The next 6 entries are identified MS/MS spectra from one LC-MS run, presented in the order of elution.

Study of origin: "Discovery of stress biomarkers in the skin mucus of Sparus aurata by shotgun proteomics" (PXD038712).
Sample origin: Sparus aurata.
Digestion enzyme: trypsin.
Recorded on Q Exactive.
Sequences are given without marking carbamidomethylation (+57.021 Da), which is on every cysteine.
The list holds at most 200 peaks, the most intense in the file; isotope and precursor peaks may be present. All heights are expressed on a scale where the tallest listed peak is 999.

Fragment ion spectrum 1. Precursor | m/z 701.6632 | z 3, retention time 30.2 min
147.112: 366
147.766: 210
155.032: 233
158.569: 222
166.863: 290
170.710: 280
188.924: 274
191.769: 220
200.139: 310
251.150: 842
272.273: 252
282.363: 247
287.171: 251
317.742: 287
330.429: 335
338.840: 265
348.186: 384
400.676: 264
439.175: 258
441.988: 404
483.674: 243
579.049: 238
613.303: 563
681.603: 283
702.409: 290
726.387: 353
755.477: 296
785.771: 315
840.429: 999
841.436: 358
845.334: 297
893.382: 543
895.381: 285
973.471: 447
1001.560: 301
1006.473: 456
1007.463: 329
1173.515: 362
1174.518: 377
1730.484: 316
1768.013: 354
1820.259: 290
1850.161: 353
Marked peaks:
147.11	y1 +K
893.38	y8
1006.47	y9 +I
613.30	b5
726.39	b6 +I
840.43	b7 +N
841.44	b7 13C
Proposed sequence: VRNQDINPCIEESDASQK
Match confidence: 0.90
PTMs: only the fixed ones
Error: -1.0 ppm
Explained intensity: 25%
Backbone bonds with an ion: 6 of 17
Protein: Coiled-coil-helix-coiled-coil-helix domain-containing protein 7 (CHCHD7, A0A671XEM7)
Organism: Sparus aurata
Precursor neutral mass: 2101.968 Da

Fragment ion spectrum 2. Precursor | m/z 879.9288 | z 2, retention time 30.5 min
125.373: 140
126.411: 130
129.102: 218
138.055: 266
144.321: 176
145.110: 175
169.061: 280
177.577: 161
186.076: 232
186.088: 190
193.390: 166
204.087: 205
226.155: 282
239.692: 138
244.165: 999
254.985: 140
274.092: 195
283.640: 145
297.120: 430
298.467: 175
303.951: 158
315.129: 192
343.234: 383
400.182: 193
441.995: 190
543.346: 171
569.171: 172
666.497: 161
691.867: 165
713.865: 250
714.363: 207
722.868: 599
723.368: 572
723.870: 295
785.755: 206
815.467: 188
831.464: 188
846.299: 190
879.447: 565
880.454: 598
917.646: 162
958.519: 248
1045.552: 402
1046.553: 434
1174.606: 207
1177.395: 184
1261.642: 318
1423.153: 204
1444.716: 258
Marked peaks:
244.17	y2 +PK
343.23	y3 +V
543.35	y5 +TV
958.52	y10
1045.55	y11 +S
1444.72	y15
722.87	y15^2
315.13	b3 +EGQ
129.10	y1-18
226.16	y2-18
713.87	y15-18^2
169.06	b2-18
297.12	b3-18
400.18	int QPSS
714.36	y15-18^2 13C
723.37	y15^2 13C
723.87	y15^2 13C2
1046.55	y11 13C
Proposed sequence: EGQPSSQSGASAETVVPK
Match confidence: 0.90
PTMs: none
Error: -0.1 ppm
Explained intensity: 50%
Backbone bonds with an ion: 6 of 17
Protein: Protein phosphatase 1 regulatory subunit 37 (PPP1R37, A0A671W347)
Organism: Sparus aurata
Precursor neutral mass: 1757.843 Da

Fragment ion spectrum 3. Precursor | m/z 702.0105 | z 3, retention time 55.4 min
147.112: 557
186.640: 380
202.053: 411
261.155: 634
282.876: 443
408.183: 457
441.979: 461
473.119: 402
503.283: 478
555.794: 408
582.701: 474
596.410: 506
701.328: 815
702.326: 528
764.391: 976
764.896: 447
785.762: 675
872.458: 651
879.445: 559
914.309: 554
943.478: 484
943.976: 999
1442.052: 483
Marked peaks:
147.11	y1 +K
261.16	y2 +N
503.28	y4 +EL
764.39	y13^2
879.45	y15^2 +MV
943.48	y16^2 +Q
764.90	y13^2 13C
943.98	y16^2 13C
Proposed sequence: AM[+15.9949]QMVPQRDSALQEELNK
Match confidence: 0.90
PTMs: oxidation on M2
Error: +0.4 ppm
Explained intensity: 40%
Backbone bonds with an ion: 6 of 17
Protein: Actinin alpha 4 (ACTN4, A0A671W9K9)
Organism: Sparus aurata
Precursor neutral mass: 2103.010 Da

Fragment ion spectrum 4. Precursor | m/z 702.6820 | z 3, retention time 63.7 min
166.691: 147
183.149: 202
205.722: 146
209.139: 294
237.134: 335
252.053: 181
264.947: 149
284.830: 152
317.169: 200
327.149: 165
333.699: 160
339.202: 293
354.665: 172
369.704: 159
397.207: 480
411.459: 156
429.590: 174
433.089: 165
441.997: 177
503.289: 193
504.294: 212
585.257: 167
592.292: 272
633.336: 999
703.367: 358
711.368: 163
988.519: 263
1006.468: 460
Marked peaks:
592.29	y6
1006.47	y10
237.13	b2 +HV
504.29	b5 +PAV
633.34	b6 +E
317.17	b6^2
209.14	a2
339.20	int PLQ
397.21	int PAVE
Proposed sequence: HVPAVEPLQEGEEVTDTAGK
Match confidence: 0.90
PTMs: none
Error: -1.7 ppm
Explained intensity: 51%
Backbone bonds with an ion: 5 of 19
Protein: VRK serine/threonine kinase 3 (vrk3, A0A671YKY3)
Organism: Sparus aurata
Precursor neutral mass: 2105.024 Da

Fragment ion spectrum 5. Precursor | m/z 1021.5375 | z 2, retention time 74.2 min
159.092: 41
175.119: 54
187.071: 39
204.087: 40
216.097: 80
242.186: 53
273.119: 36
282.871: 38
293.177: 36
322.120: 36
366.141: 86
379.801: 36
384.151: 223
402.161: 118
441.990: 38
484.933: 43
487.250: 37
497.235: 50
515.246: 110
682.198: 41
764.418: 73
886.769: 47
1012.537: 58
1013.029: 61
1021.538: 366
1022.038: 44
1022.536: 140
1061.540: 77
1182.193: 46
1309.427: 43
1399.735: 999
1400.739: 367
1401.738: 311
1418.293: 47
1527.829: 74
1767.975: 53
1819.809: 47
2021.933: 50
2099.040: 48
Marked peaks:
175.12	y1 +R
1061.54	y9
1399.74	y12 +PQI
1527.83	y13 +K
764.42	y13^2
187.07	b2 +EG
402.16	b4 +SQ
515.25	b5 +L
384.15	b4-18
497.24	b5-18
487.25	a5
1012.54	prec-18^2
1021.54	prec^2
216.10	int SQ
242.19	int LK
273.12	int GSQ
1013.03	prec-18^2 13C
1022.04	prec^2 13C
1400.74	y12 13C
1401.74	y12 13C2
Proposed sequence: EGSQLKPQIQSVQMAIER
Match confidence: 0.90
PTMs: none
Error: -1.1 ppm
Explained intensity: 77%
Backbone bonds with an ion: 6 of 17
Protein: NHP2-like protein 1 (SNU13, A0A671TVU0)
Organism: Sparus aurata
Precursor neutral mass: 2041.060 Da

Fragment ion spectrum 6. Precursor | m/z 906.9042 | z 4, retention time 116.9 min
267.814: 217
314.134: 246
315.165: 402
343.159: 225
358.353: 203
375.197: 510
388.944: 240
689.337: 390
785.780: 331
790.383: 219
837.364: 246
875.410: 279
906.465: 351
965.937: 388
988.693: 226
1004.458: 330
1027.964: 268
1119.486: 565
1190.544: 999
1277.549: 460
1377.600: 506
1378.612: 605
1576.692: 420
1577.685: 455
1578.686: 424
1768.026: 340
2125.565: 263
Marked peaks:
375.20	y4
689.34	y6 +WQ
875.41	y7 +W
1004.46	y8 +E
1119.49	y9 +D
1190.54	y10 +A
1277.55	y11 +S
1576.69	y14 +PAM
1377.60	b12
837.36	b15-17^2
965.94	b18-17^2
314.13	int PDT
1378.61	b12 13C
1577.69	y14 13C
1578.69	y14 13C2
Proposed sequence: KGSGQEFHDDLYPDTVGTTPAMSADEWWQGGNK
Match confidence: 0.90
PTMs: none
Error: -0.6 ppm
Explained intensity: 68%
Backbone bonds with an ion: 9 of 32
Protein: Coronin (CORO7, A0A671Y994)
Organism: Sparus aurata
Precursor neutral mass: 3623.588 Da